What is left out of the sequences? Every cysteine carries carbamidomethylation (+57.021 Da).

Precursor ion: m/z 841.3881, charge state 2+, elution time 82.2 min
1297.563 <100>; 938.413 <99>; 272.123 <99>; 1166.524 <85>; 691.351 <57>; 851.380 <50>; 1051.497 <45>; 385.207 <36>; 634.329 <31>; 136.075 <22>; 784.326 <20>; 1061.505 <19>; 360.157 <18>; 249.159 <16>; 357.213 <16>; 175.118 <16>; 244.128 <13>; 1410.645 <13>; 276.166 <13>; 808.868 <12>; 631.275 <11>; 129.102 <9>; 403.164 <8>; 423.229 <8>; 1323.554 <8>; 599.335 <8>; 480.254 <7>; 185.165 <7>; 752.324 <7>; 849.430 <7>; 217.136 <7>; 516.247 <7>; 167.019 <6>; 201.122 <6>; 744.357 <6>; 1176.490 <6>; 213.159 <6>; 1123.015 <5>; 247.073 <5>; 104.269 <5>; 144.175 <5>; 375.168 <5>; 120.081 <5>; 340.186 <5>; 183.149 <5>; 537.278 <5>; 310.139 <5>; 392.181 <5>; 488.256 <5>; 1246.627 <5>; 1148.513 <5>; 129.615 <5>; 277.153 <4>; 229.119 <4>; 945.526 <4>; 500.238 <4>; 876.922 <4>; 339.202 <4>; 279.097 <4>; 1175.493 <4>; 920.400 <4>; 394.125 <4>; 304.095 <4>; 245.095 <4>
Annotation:
175.12	y1
276.17	y2
480.25	y4
537.28	y5
634.33	y6
691.35	y7
851.38	y8
938.41	y9
1051.50	y10
1166.52	y11
1297.56	y12
1410.65	y13
272.12	b3
385.21	b4
516.25	b5
631.28	b6
744.36	b7
920.40	y9-H2O
1148.51	y11-H2O
244.13	a3
357.21	a4
488.26	a5
185.17	int(VI-CO)
201.12	int(LS)
213.16	int(VI)
229.12	int(DL)
247.07	int(MD)
360.16	int(IMD)
120.08	imm(F)
Leading candidate: GDVIMDLSCGPGGFTR
Match confidence: secure
Share of listed intensity explained: 75%
Backbone bonds with an ion: 12 of 15
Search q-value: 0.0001
Protein: Methyltransferase type 11 domain-containing protein (AXG93_1445s1010, A0A176VJ43)
Location: 137-152

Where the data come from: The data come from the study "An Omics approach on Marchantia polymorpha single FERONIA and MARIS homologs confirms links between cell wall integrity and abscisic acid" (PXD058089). The sample is from Marchantia polymorpha. The sample: run type: fraction series; material: thallus with rhizoids; pooled conditions: Tak-1, Tak-2, Mpfer-1, Mpmri-1; extract: strong cation exchange fractionation; fraction: SCX fraction 7. The peptides come from proteins digested with trypsin. Mass spectrometer: Q Exactive Plus. Fragmentation method: HCD.